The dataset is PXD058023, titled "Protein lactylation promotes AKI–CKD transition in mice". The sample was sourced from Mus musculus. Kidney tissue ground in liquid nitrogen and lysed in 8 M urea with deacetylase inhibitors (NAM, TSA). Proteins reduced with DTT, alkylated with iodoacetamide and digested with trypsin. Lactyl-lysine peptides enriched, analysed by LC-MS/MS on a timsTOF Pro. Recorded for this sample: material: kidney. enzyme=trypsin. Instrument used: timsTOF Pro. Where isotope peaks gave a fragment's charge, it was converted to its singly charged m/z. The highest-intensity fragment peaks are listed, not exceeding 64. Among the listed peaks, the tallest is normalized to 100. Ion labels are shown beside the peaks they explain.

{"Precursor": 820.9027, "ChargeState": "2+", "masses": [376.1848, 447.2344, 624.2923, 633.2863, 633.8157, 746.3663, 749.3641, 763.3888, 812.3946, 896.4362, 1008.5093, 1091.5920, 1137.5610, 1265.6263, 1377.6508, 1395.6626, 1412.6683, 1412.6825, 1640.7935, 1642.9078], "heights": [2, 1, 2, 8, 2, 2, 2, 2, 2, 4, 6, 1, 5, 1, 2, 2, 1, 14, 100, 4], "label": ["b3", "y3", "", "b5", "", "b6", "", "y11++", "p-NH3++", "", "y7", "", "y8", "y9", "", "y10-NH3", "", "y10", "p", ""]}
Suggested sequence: DIFQEIFDK(cm)HYK (prob. 70%)
Neutral mass: 1639.791 Da